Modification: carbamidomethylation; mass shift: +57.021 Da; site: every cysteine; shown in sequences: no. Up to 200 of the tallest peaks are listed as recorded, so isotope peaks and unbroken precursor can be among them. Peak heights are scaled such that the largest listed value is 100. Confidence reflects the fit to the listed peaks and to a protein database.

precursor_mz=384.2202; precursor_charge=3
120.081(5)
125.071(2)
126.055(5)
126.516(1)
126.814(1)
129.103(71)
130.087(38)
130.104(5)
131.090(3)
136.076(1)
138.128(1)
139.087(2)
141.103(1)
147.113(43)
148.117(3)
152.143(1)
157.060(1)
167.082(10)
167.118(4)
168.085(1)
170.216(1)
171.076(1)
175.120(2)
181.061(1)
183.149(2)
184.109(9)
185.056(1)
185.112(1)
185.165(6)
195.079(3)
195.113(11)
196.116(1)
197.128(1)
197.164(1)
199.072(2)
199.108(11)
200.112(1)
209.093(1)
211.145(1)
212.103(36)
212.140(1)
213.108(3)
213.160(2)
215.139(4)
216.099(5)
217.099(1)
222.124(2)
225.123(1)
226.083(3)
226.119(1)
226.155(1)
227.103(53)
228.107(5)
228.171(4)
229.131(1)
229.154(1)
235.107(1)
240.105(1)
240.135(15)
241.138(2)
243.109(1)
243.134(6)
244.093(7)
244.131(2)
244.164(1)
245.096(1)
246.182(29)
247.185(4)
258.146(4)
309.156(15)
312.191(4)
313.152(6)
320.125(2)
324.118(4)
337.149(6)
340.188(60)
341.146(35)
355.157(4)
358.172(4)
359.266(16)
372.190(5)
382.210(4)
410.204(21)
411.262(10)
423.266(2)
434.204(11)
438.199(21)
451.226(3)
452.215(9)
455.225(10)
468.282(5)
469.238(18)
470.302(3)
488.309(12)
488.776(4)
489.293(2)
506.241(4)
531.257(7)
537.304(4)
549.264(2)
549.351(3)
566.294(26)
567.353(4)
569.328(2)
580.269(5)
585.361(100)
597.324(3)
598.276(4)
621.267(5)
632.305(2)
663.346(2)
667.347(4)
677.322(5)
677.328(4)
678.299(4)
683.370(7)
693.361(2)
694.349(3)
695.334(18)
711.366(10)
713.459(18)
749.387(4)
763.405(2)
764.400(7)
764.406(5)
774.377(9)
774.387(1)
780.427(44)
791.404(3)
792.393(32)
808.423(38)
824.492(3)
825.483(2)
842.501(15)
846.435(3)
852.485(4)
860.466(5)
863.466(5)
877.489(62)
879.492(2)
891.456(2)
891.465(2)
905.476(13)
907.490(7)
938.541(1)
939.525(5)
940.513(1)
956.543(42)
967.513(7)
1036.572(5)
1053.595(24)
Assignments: 129.103 is y1-H2O; 130.087 is y1-NH3; 130.104 is y1-H2O isotope; 131.090 is y1-NH3 isotope; 147.113 is y1; 148.117 is y1 isotope; 167.118 is a2; 195.113 is b2; 196.116 is b2 isotope; 228.171 is y2-H2O; 229.154 is y2-NH3; 246.182 is y2; 247.185 is y2 isotope; 309.156 is b3; 340.188 is internal-PEI; 341.146 is internal-PNE; 359.266 is y3; 372.190 is internal-NEK; 410.204 is a4; 438.199 is b4; 468.282 is internal-KPEI; 469.238 is internal-PNEK; 470.302 is y4-H2O; 488.309 is y4; 549.264 is b5-NH3; 566.294 is b5; 567.353 is y5-H2O; 585.361 is y5; 663.346 is b6; 695.334 is internal-PNEKPE; 713.459 is y6; 764.400 is a7; 774.377 is b7-H2O; 792.393 is b7; 824.492 is y7-H2O; 842.501 is y7; 905.476 is b8; 938.541 is y8-H2O; 956.543 is y8; 1036.572 is y9-NH3; 1053.595 is y9
Suggested sequence: PPNEKPEIVK
Est. probability: 0.99
Formula: C52H87N13O16; Monoisotopic mass: 1149.6394 Da; Mass error: -0.5 ppm; Matched intensity: 56%; Bonds covered: 9 of 9; From protein: 40S ribosomal protein S15 (LOC118274406, Q962R4); Taxon: Spodoptera frugiperda; Neutral mass: 1149.639 Da; Specificity: one end was not made by the enzyme; Residues whose order the peaks leave open: none

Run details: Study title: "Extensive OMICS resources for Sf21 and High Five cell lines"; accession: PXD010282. Organisms in this study: Spodoptera frugiperda and Trichoplusia ni. The sample: strain: High Five; material: cells; extract: tryptic peptides, high pH reversed-phase prefractionated; method: MaxQuant Andromeda peak list, HCD FTMS. Proteolysis was carried out with trypsin. These are deconvoluted peaks, so an ion of higher charge, the precursor included, can appear at its 1+ m/z.